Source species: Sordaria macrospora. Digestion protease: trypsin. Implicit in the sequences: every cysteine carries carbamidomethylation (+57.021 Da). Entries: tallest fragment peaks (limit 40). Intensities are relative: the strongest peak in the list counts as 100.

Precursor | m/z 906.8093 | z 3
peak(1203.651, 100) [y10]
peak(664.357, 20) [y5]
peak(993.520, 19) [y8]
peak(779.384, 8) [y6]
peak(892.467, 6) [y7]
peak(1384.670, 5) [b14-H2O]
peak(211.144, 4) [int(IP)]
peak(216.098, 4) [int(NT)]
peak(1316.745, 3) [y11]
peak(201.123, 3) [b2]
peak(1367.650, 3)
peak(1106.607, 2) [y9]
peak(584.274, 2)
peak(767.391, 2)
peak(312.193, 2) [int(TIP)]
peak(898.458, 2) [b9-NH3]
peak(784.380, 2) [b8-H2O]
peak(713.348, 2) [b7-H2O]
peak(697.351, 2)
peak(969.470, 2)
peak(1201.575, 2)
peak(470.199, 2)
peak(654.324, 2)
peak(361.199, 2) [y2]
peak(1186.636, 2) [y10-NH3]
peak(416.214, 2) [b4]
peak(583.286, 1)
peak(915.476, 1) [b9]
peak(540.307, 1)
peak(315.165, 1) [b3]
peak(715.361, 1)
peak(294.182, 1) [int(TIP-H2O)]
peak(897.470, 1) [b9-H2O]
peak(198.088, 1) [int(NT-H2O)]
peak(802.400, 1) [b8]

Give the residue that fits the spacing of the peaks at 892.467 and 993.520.
The distance between the peaks is 101.053, which fits the residue mass of threonine (T), 101.048.

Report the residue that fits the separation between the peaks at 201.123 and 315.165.
The gap amounts to 114.042; the matching residue is asparagine (N) at residue mass 114.043.

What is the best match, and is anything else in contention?
SLNTN[Deamidated]SIALNTGNTIPITLDGFVWR (prob. 95%)

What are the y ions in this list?
y2, y5, y6, y7, y8, y9, y10 and y11.